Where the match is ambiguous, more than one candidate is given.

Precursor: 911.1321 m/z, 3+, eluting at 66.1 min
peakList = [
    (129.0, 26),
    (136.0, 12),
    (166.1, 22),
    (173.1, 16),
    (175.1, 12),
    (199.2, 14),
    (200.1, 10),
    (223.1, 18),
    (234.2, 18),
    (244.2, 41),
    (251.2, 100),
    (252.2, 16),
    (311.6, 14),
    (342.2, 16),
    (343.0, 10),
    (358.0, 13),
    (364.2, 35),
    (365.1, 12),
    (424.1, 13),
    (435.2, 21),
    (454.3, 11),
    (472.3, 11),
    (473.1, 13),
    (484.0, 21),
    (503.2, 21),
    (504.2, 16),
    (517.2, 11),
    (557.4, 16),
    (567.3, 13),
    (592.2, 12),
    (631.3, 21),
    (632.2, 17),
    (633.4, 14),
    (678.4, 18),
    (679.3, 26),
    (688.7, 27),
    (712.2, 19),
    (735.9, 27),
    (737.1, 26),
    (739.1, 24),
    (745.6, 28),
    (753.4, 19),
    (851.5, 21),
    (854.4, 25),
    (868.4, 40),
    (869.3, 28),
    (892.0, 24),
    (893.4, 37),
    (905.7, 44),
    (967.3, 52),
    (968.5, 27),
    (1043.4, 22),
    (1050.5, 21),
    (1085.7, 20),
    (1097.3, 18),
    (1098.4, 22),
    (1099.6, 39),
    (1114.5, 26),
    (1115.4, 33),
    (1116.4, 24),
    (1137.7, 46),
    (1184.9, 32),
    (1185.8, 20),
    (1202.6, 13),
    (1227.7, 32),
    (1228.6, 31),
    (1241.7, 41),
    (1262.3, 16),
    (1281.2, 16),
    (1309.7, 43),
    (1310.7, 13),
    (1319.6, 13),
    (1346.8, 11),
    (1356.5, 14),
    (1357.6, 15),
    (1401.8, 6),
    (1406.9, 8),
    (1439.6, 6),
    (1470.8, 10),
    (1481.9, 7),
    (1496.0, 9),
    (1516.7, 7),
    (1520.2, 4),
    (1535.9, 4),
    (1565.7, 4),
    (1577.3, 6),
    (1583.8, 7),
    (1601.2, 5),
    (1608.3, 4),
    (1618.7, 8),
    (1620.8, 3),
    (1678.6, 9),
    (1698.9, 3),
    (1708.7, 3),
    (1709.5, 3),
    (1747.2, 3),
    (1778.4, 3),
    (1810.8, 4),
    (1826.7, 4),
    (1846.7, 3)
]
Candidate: LHIAQDINQDNLELFVNSYNSRK
Confidence: secure, 99%
Mods: none | Molecular formula: C119H187N35O39 | Intensity explained: 31% | Bonds covered: 11 of 22 | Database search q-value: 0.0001 | Measured neutral mass: 2730.374 Da | Order not shown by the fragments: Q5-D6, I7-Q9, N11-L12, F15-V16, N17-K23
Annotated peaks:
129.0  y1-H2O
136.0  Y immonium
223.1  a2
251.2  b2
364.2  b3
365.1  b3+i
435.2  b4
517.2  b9^2
567.3  y14^3
678.4  b6
679.3  y11^2 or b12-H2O^2
688.7  b12^2
868.4  y7
869.3  y7+i
1114.5  y9
1184.9  y20^2
1227.7  y10
1228.6  y10+i
1309.7  y22^2
1357.6  b12-H2O
1565.7  y13-H2O
1583.8  y13
1698.9  y14

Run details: The sample was obtained from Xenopus laevis. The digesting enzyme was trypsin. MS2 spectra: HCD, acquired on Orbitrap Fusion. Fragment masses are of low resolution, good to about 0.5 m/z.